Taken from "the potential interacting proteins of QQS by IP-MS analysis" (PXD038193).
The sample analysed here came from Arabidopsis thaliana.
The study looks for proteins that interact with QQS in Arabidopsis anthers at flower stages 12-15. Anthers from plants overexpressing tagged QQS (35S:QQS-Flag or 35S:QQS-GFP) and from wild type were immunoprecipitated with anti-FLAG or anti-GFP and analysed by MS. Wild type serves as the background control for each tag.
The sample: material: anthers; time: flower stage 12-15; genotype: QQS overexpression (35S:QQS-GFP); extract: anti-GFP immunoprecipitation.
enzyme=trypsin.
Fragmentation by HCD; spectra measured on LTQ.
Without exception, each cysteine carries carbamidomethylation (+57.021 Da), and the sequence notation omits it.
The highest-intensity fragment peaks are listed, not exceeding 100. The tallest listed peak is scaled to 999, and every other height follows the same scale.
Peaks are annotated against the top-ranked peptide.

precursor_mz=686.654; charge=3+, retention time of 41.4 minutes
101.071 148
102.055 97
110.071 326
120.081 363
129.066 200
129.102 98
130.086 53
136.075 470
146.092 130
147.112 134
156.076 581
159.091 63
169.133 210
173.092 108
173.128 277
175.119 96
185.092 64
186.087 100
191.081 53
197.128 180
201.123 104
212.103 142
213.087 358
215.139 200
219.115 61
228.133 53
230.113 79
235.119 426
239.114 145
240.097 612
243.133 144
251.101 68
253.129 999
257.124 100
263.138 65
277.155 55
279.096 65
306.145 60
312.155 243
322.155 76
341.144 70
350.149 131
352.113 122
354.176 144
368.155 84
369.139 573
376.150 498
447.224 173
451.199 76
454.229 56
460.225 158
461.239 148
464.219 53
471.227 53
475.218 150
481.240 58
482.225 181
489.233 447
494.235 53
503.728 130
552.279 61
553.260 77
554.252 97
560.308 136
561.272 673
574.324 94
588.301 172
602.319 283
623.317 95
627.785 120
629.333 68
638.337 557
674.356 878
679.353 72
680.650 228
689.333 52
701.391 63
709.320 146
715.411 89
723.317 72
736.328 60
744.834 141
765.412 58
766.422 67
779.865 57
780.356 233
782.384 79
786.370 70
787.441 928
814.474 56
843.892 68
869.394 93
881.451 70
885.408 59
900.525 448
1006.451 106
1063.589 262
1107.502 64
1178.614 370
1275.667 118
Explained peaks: 156.076 y1 | 253.129 y2 | 354.176 y3 | 869.394 y7 | 1006.451 y8 | 503.728 y8²⁺ | 1107.502 y9 | 554.252 y9²⁺ | 627.785 y10²⁺ | 709.320 y11²⁺ | 744.834 y12²⁺ | 780.356 y13²⁺ | 257.124 b2 | 235.119 y2-H2O | 464.219 y4-H2O | 736.328 y12-NH3²⁺ | 239.114 b2-H2O | 240.097 b2-NH3 | 368.155 b3-H2O | 369.139 b3-NH3 | 481.240 b4-H2O | 482.225 b4-NH3 | 552.279 b5-H2O | 553.260 b5-NH3 | 623.317 b6-H2O | 786.370 b7-H2O | 723.317 b12-H2O²⁺ | 779.865 b13-H2O²⁺ | 843.892 b14-H2O²⁺ | 101.071 a1 | 680.650 precursor-H2O³⁺ | 306.145 internal AAY | 102.055 imm. E | 110.071 imm. H | 120.081 imm. F | 136.075 imm. Y
Peptide call: QQELAAYFTHCNLQTPH
How sure: confident
Mods: only the fixed ones
Elemental formula: C90H132N26O28S
Calculated monoisotopic mass: 2056.9425 Da
Share of listed intensity explained: 39%
Bond coverage: 11 of 16
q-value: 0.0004
Neutral mass: 2056.940 Da
Residues whose order the peaks leave open: E3-L4, C11-Q14